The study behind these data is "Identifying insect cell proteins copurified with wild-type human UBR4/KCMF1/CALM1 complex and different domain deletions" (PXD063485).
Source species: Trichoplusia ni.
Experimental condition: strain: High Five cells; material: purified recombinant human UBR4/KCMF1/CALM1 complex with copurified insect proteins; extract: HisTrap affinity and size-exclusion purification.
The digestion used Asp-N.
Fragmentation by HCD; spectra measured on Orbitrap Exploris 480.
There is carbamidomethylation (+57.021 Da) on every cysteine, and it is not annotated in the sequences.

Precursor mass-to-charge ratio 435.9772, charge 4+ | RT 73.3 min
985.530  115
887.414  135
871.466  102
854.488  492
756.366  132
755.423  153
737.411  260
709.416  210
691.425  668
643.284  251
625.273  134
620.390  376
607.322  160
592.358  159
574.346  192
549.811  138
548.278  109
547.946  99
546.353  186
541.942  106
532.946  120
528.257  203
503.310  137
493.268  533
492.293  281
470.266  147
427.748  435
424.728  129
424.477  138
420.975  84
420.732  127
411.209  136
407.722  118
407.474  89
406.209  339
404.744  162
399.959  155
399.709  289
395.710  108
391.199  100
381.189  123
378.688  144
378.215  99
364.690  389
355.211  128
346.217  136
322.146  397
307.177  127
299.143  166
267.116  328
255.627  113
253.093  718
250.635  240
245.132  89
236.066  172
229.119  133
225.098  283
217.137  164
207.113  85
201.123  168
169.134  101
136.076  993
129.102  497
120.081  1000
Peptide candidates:
* DHKFDLMYAKRAFV, very strong
Mods: none; Monoisotopic mass: 1739.8817 Da; Precursor error: -1.2 ppm; Cleavages seen: 10 of 13; Precursor neutral mass: 1739.880 Da; Specificity: one end was not made by the enzyme
Peak identities:
985.530  115 (y8)
887.414  135 (b7)
871.466  102 (unassigned)
854.488  492 (y7)
756.366  132 (b6)
755.423  153 (unassigned)
737.411  260 (unassigned)
709.416  210 (unassigned)
691.425  668 (y6)
643.284  251 (b5)
625.273  134 (b5-H2O)
620.390  376 (y5)
607.322  160 (y10++)
592.358  159 (unassigned)
574.346  192 (unassigned)
549.811  138 (y9++)
548.278  109 (unassigned)
547.946  99 (unassigned)
546.353  186 (unassigned)
541.942  106 (b13+++)
532.946  120 (unassigned)
528.257  203 (b4)
503.310  137 (int KRAF)
493.268  533 (y8++)
492.293  281 (y4)
470.266  147 (unassigned)
427.748  435 (y7++)
424.728  129 (unassigned)
424.477  138 (unassigned)
420.975  84 (unassigned)
420.732  127 (unassigned)
411.209  136 (unassigned)
407.722  118 (unassigned)
407.474  89 (unassigned)
406.209  339 (unassigned)
404.744  162 (unassigned)
399.959  155 (unassigned)
399.709  289 (unassigned)
395.710  108 (unassigned)
391.199  100 (int KFD)
381.189  123 (b3)
378.688  144 (b6++)
378.215  99 (unassigned)
364.690  389 (unassigned)
355.211  128 (unassigned)
346.217  136 (y6++)
322.146  397 (b5++)
307.177  127 (unassigned)
299.143  166 (unassigned)
267.116  328 (unassigned)
255.627  113 (b4-H2O++)
253.093  718 (b2)
250.635  240 (unassigned)
245.132  89 (int LM)
236.066  172 (unassigned)
229.119  133 (int DL)
225.098  283 (a2)
217.137  164 (int LM-CO)
207.113  85 (unassigned)
201.123  168 (int DL-CO)
169.134  101 (unassigned)
136.076  993 (imm. Y)
129.102  497 (unassigned)
120.081  1000 (imm. F)